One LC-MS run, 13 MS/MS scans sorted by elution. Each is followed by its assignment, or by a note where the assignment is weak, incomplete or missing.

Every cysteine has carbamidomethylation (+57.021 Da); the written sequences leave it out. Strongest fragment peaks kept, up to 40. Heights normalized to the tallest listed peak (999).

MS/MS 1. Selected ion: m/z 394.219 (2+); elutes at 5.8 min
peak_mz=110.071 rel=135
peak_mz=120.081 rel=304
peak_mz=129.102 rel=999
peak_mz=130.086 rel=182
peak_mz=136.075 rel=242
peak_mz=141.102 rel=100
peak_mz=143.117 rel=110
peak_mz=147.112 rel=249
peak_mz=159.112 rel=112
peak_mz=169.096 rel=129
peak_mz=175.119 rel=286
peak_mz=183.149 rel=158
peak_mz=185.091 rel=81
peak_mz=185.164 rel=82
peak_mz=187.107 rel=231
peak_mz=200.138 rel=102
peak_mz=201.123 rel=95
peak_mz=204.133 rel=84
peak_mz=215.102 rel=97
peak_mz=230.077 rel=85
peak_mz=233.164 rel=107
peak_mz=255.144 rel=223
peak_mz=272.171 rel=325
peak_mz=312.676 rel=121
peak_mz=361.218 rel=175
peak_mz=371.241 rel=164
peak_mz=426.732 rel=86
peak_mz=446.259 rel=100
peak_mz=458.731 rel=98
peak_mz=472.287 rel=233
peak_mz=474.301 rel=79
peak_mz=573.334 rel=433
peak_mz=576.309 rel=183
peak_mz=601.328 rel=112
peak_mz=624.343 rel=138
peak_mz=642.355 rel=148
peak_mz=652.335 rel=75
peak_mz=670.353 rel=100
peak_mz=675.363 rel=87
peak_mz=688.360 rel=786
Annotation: y1 147.112; y2 204.133; y6 573.334; y7 688.360; b2 215.102; y1-H2O 129.102; y1-NH3 130.086; y7-H2O 670.353; a2 187.107
ID: VDLAANGK (35%) or VGDEIVR (20%)
More than one sequence is compatible with the scan.

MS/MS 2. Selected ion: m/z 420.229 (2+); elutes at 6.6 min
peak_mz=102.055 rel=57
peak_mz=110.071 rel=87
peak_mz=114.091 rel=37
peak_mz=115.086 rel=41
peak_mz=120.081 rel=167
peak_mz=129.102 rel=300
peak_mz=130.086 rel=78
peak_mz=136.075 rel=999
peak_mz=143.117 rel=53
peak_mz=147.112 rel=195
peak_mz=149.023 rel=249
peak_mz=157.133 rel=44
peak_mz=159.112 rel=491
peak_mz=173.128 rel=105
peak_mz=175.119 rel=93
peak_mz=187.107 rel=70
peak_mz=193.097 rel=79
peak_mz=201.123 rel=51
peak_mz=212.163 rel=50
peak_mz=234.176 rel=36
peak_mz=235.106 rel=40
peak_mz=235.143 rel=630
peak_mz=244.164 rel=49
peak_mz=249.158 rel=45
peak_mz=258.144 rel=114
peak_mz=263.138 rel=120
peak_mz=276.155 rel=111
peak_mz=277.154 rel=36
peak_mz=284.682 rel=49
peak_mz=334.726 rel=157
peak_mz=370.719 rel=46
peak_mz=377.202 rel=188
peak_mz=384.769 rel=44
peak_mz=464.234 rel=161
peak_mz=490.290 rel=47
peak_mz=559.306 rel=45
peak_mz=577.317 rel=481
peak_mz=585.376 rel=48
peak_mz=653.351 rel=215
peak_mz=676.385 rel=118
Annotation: y1 147.112; y2 276.155; y3 377.202; y4 464.234; y5 577.317; y6 676.385; b2 263.138; y1-H2O 129.102; y1-NH3 130.086; y2-H2O 258.144; y5-H2O 559.306; a2 235.143; LS-CO internal 173.128; LS internal 201.123; imm E 102.055; imm Y 136.075
ID: YVLSTEK (98%)
Bonds covered: 6 of 6
Organism: Dictyostelium discoideum

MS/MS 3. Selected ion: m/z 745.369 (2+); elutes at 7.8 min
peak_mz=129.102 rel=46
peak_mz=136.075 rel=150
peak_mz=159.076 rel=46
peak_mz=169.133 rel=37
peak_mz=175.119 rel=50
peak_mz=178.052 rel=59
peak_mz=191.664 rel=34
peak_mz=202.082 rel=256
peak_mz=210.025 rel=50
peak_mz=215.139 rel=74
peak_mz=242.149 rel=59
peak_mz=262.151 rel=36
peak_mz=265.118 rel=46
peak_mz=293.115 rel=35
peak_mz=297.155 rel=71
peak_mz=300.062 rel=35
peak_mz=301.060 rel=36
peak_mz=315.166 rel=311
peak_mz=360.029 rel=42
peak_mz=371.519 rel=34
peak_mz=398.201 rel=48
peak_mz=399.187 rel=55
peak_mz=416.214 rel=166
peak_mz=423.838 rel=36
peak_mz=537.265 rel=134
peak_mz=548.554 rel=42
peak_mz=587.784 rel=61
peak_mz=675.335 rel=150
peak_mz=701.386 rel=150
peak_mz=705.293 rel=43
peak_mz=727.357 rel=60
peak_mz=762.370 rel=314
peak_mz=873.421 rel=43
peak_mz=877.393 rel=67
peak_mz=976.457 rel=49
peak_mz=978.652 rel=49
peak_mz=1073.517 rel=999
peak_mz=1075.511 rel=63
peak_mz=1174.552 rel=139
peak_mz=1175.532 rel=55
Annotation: -
ID: unknown

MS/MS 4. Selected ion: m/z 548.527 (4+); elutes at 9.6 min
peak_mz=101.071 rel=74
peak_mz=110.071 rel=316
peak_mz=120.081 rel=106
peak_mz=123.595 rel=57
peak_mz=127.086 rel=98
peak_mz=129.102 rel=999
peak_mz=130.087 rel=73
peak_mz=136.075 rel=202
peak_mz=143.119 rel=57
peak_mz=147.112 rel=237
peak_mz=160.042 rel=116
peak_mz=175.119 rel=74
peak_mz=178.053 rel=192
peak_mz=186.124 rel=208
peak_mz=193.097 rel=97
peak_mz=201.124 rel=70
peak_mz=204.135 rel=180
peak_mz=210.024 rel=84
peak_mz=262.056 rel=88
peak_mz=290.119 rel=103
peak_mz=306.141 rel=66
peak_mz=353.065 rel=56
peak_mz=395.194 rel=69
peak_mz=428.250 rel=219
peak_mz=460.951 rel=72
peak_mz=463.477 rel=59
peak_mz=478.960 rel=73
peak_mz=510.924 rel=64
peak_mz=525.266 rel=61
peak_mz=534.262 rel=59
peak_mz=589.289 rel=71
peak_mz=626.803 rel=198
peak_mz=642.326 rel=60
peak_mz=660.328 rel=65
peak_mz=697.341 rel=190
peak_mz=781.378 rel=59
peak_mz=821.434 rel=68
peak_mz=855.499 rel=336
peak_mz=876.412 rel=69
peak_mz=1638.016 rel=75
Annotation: -
ID: not identified

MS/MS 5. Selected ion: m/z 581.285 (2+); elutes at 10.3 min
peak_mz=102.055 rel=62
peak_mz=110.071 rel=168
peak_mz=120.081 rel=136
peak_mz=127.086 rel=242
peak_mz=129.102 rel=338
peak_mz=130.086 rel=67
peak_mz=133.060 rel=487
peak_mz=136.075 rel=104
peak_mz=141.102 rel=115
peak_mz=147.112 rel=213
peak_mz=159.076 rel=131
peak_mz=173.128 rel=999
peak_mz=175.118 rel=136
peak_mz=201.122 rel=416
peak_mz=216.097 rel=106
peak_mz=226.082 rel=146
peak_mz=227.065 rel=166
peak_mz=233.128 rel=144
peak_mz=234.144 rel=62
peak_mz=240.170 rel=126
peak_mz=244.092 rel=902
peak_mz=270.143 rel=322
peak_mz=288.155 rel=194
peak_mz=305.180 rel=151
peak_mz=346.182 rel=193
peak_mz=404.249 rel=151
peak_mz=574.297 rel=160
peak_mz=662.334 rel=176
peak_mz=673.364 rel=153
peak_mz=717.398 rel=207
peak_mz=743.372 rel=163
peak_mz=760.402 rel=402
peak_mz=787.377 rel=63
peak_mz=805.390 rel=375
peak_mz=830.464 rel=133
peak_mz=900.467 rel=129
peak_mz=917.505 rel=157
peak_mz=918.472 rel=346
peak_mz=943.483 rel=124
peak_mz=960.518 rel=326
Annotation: y1 147.112; y6 805.390; y7 918.472; b2 244.092; y1-H2O 129.102; y1-NH3 130.086; y6-H2O 787.377; y7-H2O 900.467; b2-H2O 226.082; b2-NH3 227.065; a1 102.055; a2 216.097
ID: ENLRMEQNK (25%)

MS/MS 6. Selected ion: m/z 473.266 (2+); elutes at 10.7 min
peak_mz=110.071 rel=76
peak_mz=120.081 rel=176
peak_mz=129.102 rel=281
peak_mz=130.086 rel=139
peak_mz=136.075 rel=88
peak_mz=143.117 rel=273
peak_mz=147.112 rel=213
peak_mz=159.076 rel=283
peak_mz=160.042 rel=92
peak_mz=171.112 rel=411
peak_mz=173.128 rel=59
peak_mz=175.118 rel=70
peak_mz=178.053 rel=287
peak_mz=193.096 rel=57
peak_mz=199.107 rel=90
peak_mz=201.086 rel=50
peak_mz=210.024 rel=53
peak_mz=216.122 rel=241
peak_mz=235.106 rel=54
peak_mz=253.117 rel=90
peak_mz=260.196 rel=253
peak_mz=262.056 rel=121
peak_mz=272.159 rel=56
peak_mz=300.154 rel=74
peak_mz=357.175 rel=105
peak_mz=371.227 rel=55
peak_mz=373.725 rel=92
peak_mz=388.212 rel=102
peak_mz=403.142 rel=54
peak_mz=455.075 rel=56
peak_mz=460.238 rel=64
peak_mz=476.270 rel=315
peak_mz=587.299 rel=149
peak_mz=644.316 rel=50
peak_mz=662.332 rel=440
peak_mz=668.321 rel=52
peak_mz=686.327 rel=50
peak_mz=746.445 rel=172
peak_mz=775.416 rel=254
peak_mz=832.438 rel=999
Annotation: y1 147.112; y2 260.196; y6 662.332; y7 775.416; y7²⁺ 388.212; y8 832.438; b2 171.112; b7 686.327; y1-H2O 129.102; y1-NH3 130.086; y3-H2O 371.227; y6-H2O 644.316; b7-H2O 668.321; a2 143.117; GIE internal 300.154; ESGE internal 403.142
ID: IGIESGELK (85%)
Bonds covered: 5 of 8
Organism: Dictyostelium discoideum

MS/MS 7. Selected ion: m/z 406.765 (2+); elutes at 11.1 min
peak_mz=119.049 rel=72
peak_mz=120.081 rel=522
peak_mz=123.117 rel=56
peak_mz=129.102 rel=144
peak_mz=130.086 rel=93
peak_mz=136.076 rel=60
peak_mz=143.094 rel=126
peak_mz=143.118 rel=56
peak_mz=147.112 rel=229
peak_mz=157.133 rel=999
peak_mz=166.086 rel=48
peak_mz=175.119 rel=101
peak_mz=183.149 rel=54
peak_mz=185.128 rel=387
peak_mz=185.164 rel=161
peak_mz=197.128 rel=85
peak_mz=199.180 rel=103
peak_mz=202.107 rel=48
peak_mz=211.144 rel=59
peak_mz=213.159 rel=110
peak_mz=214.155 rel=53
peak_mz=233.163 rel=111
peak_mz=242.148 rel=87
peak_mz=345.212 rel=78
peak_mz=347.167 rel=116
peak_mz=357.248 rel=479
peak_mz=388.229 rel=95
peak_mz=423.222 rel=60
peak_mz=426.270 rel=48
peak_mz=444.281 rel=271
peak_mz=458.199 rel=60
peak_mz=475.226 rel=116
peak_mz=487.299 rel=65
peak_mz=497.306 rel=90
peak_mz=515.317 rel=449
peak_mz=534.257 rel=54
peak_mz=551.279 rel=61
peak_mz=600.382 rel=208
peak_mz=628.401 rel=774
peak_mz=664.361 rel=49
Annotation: y1 147.112; y3 357.248; y4 444.281; y5 515.317; y6 628.401; b2 185.128; y1-H2O 129.102; y1-NH3 130.086; y4-H2O 426.270; y5-H2O 497.306; a2 157.133; PL-CO internal 183.149; PL internal 211.144
ID: ALIASPLK (95%)
Bonds covered: 5 of 7
Organism: Dictyostelium discoideum

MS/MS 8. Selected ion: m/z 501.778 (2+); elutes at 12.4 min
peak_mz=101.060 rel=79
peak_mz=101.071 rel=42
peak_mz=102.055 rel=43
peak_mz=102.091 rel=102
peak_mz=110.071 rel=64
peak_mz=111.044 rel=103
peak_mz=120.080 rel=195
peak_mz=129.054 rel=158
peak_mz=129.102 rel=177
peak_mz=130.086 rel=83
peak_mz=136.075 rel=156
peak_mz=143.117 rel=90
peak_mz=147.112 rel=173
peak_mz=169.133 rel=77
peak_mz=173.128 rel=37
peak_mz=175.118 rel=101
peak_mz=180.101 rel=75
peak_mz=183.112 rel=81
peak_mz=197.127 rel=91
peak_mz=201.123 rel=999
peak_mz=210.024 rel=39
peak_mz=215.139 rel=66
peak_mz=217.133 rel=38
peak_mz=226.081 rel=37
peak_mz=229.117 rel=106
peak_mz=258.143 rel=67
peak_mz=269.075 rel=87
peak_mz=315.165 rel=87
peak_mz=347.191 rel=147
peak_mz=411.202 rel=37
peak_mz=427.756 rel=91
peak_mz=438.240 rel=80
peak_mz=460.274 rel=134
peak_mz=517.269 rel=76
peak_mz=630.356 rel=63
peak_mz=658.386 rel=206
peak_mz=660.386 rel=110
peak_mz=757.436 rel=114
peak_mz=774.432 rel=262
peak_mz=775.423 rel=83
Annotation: y1 147.112; y3 347.191; y4 460.274; y6 660.386; y7 774.432; b2 229.117; y1-H2O 129.102; y1-NH3 130.086; y2-H2O 258.143; a2 201.123; a3 315.165; imm E 102.055
ID: DINSIIAEK (85%)
Bonds covered: 5 of 8
Organism: Dictyostelium discoideum

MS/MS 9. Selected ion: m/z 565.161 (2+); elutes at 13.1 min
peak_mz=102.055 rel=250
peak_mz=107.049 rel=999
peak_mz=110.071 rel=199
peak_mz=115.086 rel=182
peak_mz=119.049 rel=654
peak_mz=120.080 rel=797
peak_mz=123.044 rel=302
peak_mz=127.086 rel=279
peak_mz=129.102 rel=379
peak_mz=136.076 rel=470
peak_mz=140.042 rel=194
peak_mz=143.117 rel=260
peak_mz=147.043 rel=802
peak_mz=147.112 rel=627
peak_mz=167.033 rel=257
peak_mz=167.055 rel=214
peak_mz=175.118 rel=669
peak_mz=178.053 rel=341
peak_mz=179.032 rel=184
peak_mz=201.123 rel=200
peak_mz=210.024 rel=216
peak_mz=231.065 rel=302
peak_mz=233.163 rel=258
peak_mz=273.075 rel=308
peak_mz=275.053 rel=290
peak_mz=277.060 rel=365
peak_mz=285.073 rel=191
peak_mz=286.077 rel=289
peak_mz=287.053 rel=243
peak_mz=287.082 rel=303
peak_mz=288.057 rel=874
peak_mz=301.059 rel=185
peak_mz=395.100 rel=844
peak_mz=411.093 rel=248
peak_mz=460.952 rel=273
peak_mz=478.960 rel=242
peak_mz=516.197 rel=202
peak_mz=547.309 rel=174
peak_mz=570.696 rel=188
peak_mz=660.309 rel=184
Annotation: -
ID: unassigned

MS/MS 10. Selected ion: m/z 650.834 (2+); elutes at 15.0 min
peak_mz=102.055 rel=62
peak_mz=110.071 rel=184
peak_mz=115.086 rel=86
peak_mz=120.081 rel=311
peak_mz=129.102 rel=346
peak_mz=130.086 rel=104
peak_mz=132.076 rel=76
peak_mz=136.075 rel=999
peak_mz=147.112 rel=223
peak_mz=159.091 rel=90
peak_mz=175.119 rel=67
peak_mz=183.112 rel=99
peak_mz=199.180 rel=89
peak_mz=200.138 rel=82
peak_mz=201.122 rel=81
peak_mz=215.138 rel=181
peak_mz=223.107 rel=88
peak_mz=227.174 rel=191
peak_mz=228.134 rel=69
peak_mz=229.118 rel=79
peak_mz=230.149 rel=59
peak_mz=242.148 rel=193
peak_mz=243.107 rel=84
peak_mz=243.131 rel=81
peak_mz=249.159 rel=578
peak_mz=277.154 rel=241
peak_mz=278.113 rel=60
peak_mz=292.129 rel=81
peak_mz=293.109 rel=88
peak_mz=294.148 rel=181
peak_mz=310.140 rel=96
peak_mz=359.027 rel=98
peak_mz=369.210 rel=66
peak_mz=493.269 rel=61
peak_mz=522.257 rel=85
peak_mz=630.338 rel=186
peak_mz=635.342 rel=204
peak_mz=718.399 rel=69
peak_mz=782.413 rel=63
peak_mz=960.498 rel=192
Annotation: y1 147.112; y2 294.148; y4 522.257; y5 635.342; y6 782.413; b2 277.154; y1-H2O 129.102; y1-NH3 130.086; y2-CH4SO 230.149; a2 249.159; LD-CO internal 201.122; LD internal 229.118; NQ internal 243.107; YN internal 278.113; imm F 120.081; imm Y 136.075
ID: IYNQFLDIM(ox)K (90%)
Bonds covered: 6 of 9
Organism: Dictyostelium discoideum

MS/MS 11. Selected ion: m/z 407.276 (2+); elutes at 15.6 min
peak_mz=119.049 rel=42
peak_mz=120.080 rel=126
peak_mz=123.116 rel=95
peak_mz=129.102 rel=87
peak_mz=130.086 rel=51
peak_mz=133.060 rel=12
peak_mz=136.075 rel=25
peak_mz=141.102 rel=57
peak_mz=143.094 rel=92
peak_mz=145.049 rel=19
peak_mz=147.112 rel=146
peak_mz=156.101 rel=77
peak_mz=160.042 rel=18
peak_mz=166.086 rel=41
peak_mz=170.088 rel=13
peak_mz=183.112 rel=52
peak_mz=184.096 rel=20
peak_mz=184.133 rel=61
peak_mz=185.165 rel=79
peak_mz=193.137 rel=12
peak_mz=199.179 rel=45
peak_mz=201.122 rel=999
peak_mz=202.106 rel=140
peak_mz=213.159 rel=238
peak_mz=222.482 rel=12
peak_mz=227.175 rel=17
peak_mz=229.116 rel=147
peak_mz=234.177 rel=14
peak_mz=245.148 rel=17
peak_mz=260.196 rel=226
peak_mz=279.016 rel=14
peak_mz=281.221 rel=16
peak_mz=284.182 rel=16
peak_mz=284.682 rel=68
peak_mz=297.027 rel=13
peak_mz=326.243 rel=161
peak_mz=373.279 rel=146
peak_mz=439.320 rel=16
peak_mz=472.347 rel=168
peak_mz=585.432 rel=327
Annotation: y1 147.112; y2 260.196; y3 373.279; y4 472.347; y5 585.432; b2 229.116; y1-H2O 129.102; y1-NH3 130.086; a2 201.122; IV-CO internal 185.165; II-CO internal 199.179; IV internal 213.159; II internal 227.175; IIV internal 326.243
ID: DIIVILK (85%)
Bonds covered: 5 of 6

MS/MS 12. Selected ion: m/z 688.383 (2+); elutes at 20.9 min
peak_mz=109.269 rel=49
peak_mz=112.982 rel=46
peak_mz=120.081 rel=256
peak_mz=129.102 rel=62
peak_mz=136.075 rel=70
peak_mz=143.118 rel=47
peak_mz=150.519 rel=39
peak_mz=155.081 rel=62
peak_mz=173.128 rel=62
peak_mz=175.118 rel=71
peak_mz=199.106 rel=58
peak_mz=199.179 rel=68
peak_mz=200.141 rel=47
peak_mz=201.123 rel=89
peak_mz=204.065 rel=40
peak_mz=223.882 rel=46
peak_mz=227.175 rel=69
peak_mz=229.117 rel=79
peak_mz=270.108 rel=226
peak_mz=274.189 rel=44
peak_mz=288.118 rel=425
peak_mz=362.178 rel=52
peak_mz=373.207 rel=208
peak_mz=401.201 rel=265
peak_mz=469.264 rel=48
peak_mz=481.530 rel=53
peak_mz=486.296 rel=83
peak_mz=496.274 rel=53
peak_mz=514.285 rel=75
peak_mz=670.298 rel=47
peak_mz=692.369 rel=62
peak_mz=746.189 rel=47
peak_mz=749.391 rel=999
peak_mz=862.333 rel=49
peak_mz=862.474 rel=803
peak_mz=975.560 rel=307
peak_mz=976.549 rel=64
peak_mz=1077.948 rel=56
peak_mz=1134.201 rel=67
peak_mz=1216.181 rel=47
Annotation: y1 175.118; y6 749.391; y7 862.474; y8 975.560; b3 288.118; b4 401.201; b5 514.285; b3-H2O 270.108; b5-H2O 496.274; a4 373.207; IS-CO internal 173.128; IL-CO internal 199.179; IS internal 201.123; IL internal 227.175
ID: DTAILISNLM(ox)LR (90%)
Bonds covered: 5 of 11

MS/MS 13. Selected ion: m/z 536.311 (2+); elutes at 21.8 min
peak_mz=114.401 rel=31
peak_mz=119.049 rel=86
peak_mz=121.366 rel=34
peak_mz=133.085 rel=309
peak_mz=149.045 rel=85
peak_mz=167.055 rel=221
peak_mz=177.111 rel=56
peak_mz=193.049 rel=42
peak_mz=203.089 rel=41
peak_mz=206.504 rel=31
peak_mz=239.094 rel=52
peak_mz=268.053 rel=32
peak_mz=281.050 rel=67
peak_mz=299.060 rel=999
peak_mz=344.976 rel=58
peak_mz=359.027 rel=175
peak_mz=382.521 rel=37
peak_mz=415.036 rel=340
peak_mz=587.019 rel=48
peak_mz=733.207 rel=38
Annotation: -
ID: unknown

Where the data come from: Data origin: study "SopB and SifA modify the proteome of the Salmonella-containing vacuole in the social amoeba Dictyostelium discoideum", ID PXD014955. Species in the dataset: Dictyostelium discoideum and Salmonella enterica subsp. enterica serovar Typhimurium str. 14028S. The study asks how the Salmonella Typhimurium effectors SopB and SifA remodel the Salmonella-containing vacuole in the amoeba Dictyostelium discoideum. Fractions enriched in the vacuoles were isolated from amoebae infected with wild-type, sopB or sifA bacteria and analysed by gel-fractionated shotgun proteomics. Sample conditions: fraction: gel slice 2. The proteins had been digested by trypsin. Run on Q Exactive, fragmented with HCD.